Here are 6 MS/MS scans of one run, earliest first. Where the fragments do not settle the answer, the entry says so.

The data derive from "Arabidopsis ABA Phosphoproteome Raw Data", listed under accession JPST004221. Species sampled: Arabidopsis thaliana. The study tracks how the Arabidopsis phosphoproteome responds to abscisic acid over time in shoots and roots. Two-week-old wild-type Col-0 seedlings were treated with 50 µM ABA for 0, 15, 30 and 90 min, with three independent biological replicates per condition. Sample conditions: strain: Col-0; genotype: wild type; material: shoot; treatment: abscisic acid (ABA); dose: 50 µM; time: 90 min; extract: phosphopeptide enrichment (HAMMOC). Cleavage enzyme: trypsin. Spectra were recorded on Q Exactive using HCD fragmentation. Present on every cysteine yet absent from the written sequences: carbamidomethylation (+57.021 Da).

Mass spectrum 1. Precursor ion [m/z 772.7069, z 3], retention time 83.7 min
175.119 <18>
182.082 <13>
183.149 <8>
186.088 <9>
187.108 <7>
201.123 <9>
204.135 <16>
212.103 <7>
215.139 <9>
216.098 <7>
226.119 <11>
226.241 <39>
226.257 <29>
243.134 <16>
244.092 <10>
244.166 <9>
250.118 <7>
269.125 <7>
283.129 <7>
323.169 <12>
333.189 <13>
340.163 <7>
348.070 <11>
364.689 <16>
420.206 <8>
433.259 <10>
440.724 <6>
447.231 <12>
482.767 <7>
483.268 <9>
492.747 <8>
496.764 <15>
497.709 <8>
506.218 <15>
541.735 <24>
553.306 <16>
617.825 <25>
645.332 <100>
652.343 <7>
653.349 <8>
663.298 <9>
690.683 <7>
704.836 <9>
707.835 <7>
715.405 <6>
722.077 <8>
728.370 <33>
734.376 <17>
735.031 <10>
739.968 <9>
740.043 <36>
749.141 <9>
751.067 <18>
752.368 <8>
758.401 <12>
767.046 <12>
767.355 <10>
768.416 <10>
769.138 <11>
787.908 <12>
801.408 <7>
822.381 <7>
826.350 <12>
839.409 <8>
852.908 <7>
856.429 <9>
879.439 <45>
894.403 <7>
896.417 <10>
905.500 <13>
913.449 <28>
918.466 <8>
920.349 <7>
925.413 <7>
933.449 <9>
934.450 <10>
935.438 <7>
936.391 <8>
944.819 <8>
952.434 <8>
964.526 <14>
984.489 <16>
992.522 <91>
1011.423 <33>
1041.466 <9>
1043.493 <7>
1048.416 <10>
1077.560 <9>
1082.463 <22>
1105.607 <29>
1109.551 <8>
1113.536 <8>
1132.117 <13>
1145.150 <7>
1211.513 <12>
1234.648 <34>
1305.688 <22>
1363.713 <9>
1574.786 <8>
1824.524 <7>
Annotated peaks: 175.119 y(1), 186.088 internal GQ, 215.139 internal IE-CO, 216.098 internal TN, 243.134 internal IE, 323.169 b(5)++, 333.189 y(3), 364.689 y(7)-H3PO4++, 433.259 b(3), 447.231 y(4), 492.747 y(10)-H3PO4++, 496.764 b(8)++, 497.709 y(9)-NH3++, 506.218 y(9)++, 541.735 y(10)++, 553.306 b(9)++, 617.825 b(10)++, 645.332 b(5), 653.349 b(11)++, 728.370 y(7)-H3PO4, 740.043 precursor-H3PO4+++, 826.350 y(7), 856.429 y(8)-H3PO4, 879.439 b(7), 913.449 y(9)-H3PO4, 935.438 b(16)++, 936.391 y(8)-H2O, 964.526 a(8), 984.489 y(10)-H3PO4, 992.522 b(8), 1011.423 y(9), 1082.463 y(10), 1105.607 b(9), 1113.536 y(11)-H3PO4, 1211.513 y(11), 1234.648 b(10), 1305.688 b(11)
Top hit: LYRPDSFIIEAGQT[Phospho]PTNTGR [strong]; LYRPDSFIIEAGQTPT[Phospho]NTGR [very weak]
The fragments leave the site open.
PTMs: phosphorylation on T14
Precursor error: +1.8 ppm
Share of listed intensity explained: 56%
Bonds covered: 11 of 19

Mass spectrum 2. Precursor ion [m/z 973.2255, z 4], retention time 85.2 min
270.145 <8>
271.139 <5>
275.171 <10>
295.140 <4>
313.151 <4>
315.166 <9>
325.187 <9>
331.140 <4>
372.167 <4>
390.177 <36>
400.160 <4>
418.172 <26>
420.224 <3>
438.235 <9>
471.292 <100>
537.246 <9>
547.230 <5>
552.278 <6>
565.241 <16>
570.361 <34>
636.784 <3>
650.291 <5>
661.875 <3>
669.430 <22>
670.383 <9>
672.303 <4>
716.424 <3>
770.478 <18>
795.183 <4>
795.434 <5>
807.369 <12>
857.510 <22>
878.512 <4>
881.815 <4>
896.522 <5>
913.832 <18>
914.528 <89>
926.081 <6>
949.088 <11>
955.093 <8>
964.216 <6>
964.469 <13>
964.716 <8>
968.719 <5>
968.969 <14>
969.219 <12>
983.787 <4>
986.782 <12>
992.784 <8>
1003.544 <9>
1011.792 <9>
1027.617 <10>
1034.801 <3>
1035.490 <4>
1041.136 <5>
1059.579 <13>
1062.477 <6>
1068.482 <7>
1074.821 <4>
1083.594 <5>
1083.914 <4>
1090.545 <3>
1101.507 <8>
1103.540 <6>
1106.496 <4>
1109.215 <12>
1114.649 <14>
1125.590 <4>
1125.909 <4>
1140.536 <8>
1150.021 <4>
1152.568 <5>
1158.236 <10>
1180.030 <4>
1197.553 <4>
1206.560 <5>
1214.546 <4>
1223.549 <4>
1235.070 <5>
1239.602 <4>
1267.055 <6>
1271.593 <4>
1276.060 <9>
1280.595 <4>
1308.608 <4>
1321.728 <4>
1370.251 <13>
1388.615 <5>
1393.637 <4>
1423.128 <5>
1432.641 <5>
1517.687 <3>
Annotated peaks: 275.171 y(2), 295.140 internal SPQ-H2O, 313.151 internal SPQ, 325.187 internal PVQ, 331.140 internal SGW, 390.177 a(4), 400.160 b(4)-H2O, 418.172 b(4), 471.292 y(4), 537.246 a(5), 547.230 b(5)-H2O, 565.241 b(5), 570.361 y(5), 661.875 y(13)-NH3++, 669.430 y(6), 670.383 y(13)++, 770.478 y(7), 857.510 y(8), 896.522 y(9)-H2O, 914.528 y(9), 926.081 b(26)+++, 955.093 b(27)+++, 968.719 precursor-H2O++++, 968.969 precursor-NH3++++, 969.219 precursor-NH3++++ isotope, 992.784 b(28)+++, 1011.792 b(29)+++, 1027.617 y(10), 1109.215 y(32)+++, 1114.649 y(11), 1140.536 b(33)+++, 1158.236 y(33)+++, 1223.549 b(23)-H2O++, 1267.055 b(24)-H2O++, 1276.060 b(24)++, 1388.615 b(26)++, 1393.637 b(14), 1423.128 b(27)-H2O++
Top hit: SSGWFGGGATEEVKPKS[Phospho]PHSVEESPQSLGSTVVPVQK [weak]; SSGWFGGGATEEVKPKSPHSVEES[Phospho]PQSLGSTVVPVQK [very weak]; SSGWFGGGATEEVKPKSPHS[Phospho]VEESPQSLGSTVVPVQK [very weak]
The fragments leave the site open.

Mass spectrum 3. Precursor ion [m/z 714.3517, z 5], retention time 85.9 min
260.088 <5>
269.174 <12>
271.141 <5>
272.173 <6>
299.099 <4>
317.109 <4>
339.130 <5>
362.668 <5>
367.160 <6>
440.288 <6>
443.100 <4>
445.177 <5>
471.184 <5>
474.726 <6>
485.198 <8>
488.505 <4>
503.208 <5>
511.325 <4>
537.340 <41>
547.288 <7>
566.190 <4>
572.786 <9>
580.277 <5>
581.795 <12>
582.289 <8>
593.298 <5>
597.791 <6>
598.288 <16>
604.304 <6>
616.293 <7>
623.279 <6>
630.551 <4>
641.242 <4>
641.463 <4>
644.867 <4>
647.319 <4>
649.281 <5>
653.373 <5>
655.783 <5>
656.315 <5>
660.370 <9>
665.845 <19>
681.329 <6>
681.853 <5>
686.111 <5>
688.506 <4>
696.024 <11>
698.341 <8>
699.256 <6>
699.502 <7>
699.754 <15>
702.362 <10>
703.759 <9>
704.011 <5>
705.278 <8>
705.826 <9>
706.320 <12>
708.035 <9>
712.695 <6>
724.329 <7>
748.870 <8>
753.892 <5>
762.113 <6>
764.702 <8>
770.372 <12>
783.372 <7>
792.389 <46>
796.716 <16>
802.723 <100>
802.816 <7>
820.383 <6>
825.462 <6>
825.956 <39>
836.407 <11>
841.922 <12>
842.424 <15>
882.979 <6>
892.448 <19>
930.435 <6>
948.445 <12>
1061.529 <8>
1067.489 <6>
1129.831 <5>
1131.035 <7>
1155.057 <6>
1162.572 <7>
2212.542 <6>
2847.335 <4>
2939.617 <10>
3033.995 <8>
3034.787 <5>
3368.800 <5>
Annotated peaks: 260.088 b(3), 299.099 b(4)-H2O, 317.109 b(4), 367.160 internal PPGD, 485.198 b(6)-H2O, 503.208 b(6), 598.288 b(7)-H2O, 604.304 y(10)++, 616.293 b(7), 623.279 internal PPGDQQ, 698.341 y(12)++, 748.870 y(13)++, 770.372 y(21)+++, 783.372 y(14)-H2O++, 792.389 y(14)++, 802.723 y(22)+++, 820.383 b(9), 836.407 y(23)+++, 841.922 y(15)++, 842.424 y(15)++ isotope, 892.448 y(16)++, 930.435 b(10)-H2O, 948.445 b(10), 1061.529 b(11), 1155.057 y(21)++, 1162.572 b(12)
Top hit: DGSGSVLGFQLTPPGDQQTVSTSTGEITHHEEKK [strong]
PTMs: none
Precursor error: +2.7 ppm
Share of listed intensity explained: 41%
Bonds covered: 15 of 33

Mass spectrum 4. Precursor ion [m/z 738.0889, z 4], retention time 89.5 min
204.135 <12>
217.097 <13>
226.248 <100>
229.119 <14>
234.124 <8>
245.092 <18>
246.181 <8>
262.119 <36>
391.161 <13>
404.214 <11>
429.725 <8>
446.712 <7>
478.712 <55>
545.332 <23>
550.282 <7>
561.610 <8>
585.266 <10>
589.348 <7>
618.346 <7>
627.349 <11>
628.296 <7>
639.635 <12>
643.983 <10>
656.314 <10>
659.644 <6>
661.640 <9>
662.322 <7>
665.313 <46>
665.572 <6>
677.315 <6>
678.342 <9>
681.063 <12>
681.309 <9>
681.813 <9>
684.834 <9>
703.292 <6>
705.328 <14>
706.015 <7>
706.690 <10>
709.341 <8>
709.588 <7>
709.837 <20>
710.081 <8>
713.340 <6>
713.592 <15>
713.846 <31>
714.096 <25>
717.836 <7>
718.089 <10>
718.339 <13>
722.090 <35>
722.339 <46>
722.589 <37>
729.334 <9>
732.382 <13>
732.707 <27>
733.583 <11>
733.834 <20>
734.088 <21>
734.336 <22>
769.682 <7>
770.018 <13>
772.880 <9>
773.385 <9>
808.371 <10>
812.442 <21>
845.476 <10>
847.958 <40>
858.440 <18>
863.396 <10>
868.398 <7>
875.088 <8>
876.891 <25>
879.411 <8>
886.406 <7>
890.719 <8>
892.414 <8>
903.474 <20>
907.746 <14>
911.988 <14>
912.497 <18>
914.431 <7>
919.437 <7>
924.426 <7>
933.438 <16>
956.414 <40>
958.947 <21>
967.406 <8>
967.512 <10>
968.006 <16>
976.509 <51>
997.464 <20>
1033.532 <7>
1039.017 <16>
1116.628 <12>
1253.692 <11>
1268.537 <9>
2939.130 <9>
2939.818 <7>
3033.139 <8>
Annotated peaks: 229.119 b(2), 246.181 y(2), 429.725 y(8)-H3PO4++, 446.712 y(8)-CH4SO++, 478.712 y(8)++, 545.332 y(5), 589.348 internal PLHLQ, 661.640 y(16)+++, 665.313 b(16)+++, 681.063 y(22)++++, 681.309 y(22)++++ isotope, 703.292 b(11)++, 705.328 b(6), 713.592 precursor-H3PO4++++, 713.846 precursor-H3PO4++++ isotope, 714.096 precursor-H3PO4++++ 2nd isotope, 722.090 precursor-CH4SO++++, 722.339 precursor-CH4SO++++ isotope, 722.589 precursor-CH4SO++++ 2nd isotope, 733.583 precursor-H2O++++, 733.834 precursor-NH3++++, 734.088 precursor-NH3++++ isotope, 734.336 precursor-NH3++++ 2nd isotope, 772.880 y(13)++, 773.385 y(13)++ isotope, 808.371 b(13)++, 858.440 y(8)-H3PO4, 876.891 b(14)++, 892.414 y(8)-CH4SO, 907.746 y(22)+++, 924.426 b(15)-H2O++, 933.438 b(15)++, 956.414 y(8), 967.406 b(8), 997.464 b(16)++, 1268.537 b(10)
Top hit: DLSM[Oxidation]NKFDWDHPLHLQPM[Oxidation]S[Phospho]PTTVK [strong]
PTMs: oxidation on M4, oxidation on M18 and phosphorylation on S19
Precursor error: +0.9 ppm
Share of listed intensity explained: 44%
Bonds covered: 11 of 23
Likely interfering peptide: FNEQAEQIHSAIINTIAEGK (3+), giving 204.135 y(2), 262.119 b(2), 391.161 b(3), 404.214 y(4), 618.346 y(6), 845.476 y(8), 1116.628 y(11), 1253.692 y(12)

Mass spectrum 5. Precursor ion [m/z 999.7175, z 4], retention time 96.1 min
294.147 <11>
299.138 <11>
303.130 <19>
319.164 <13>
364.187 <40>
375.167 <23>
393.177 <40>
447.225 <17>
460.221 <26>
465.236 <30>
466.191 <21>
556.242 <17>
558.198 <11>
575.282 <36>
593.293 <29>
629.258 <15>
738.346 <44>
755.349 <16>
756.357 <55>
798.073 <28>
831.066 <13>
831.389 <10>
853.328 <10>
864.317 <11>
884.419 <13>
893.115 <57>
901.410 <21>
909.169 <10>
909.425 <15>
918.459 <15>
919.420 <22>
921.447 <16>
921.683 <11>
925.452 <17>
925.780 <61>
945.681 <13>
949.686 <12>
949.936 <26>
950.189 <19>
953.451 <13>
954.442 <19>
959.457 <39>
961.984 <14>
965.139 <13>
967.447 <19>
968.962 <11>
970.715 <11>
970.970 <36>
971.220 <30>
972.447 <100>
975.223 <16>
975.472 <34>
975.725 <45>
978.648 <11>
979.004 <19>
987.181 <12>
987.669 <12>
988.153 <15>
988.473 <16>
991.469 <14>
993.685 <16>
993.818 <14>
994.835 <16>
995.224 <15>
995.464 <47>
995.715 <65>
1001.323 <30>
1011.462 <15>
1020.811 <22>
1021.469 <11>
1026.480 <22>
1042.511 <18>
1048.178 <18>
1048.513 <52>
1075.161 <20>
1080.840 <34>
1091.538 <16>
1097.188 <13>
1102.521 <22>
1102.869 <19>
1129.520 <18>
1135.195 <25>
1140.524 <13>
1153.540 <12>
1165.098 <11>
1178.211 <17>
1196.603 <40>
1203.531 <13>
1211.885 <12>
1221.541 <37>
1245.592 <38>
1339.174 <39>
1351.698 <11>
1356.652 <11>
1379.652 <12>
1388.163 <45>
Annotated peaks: 294.147 y(2), 303.130 internal SNT, 364.187 b(3), 375.167 internal YTQ-H2O, 393.177 internal YTQ, 447.225 b(4)-H2O, 460.221 y(4)-H3PO4, 465.236 b(4), 466.191 internal YSNT, 556.242 internal YTQY, 558.198 y(4), 575.282 b(5)-H2O, 593.293 b(5), 738.346 b(6)-H2O, 755.349 y(7)-H3PO4, 756.357 b(6), 853.328 y(7), 901.410 b(7)-H2O, 918.459 y(17)-H3PO4++, 919.420 b(7), 925.780 y(26)+++, 949.686 y(34)++++, 949.936 y(34)++++ isotope, 950.189 y(34)++++ 2nd isotope, 959.457 y(27)+++, 961.984 y(18)-H3PO4++, 967.447 y(17)++, 975.223 precursor-H3PO4++++, 975.472 precursor-H3PO4++++ isotope, 975.725 precursor-H3PO4++++ 2nd isotope, 995.224 precursor-H2O++++, 995.464 precursor-NH3++++, 995.715 precursor-NH3++++ isotope, 1026.480 y(29)+++, 1080.840 y(30)+++, 1091.538 y(21)-H3PO4++, 1135.195 y(31)+++, 1140.524 y(21)++, 1196.603 y(23)-H3PO4++, 1203.531 b(10)-H2O, 1221.541 b(10), 1245.592 y(23)++, 1339.174 y(26)-H3PO4++, 1351.698 y(13)-H3PO4, 1379.652 y(26)-NH3++, 1388.163 y(26)++
Top hit: SIYTQYYSNTPSTPLSTASPYHSPSVSLIHASPS[Phospho]M[Oxidation]K [weak]; SIYTQYYSNTPSTPLSTASPYHSPSVSLIHAS[Phospho]PSM[Oxidation]K [weak]
The fragments leave the site open.

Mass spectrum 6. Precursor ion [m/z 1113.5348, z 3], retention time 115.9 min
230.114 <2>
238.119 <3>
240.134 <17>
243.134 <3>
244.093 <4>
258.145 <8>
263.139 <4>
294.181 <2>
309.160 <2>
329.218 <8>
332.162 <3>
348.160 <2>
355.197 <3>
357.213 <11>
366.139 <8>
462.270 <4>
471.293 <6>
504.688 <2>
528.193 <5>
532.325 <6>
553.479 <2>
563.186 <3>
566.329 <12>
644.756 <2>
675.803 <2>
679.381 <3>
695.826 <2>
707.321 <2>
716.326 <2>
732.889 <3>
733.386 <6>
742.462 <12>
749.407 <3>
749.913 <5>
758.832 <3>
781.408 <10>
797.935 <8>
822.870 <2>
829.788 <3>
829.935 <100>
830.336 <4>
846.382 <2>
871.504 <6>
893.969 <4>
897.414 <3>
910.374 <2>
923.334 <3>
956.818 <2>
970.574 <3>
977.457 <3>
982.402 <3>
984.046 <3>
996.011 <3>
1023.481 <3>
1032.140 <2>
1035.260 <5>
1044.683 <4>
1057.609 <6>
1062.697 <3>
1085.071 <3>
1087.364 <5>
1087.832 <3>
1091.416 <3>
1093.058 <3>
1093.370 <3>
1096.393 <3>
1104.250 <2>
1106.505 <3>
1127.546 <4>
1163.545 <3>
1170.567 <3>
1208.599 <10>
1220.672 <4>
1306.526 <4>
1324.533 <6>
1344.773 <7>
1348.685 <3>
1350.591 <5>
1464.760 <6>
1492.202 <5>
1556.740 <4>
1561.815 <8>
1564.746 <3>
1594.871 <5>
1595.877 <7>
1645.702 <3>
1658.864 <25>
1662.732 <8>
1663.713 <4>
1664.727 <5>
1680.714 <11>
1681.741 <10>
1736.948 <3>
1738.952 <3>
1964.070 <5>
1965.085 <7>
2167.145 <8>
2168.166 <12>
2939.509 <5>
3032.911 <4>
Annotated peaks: 230.114 internal TQ, 240.134 b(3)-H2O, 258.145 b(3), 329.218 a(4), 357.213 b(4), 532.325 y(4), 563.186 internal PSS[Phospho]PN, 732.889 y(12)++, 742.462 y(6), 749.407 y(13)-CH4SO++, 749.913 y(13)-CH4SO++ isotope, 781.408 y(13)++, 797.935 y(14)-CH4SO++, 829.935 y(14)++, 871.504 y(7), 893.969 y(15)++, 970.574 y(8), 1057.609 y(9), 1093.058 y(20)-NH3++, 1220.672 y(10), 1350.591 b(14), 1464.760 y(12), 1561.815 y(13), 1594.871 y(14)-CH4SO, 1595.877 y(14)-CH4SO isotope, 1658.864 y(14), 1662.732 b(17)-H2O, 1663.713 b(17)-NH3, 1664.727 b(17)-NH3 isotope, 1680.714 b(17)
Top hit: GSLVPSS[Phospho]PNSMAAATTQPPPM[Oxidation]YSVEPLPLFR [weak]; GSLVPS[Phospho]SPNSMAAATTQPPPM[Oxidation]YSVEPLPLFR [very weak]; GSLVPSSPNS[Phospho]MAAATTQPPPM[Oxidation]YSVEPLPLFR [very weak]
The fragments leave the site open.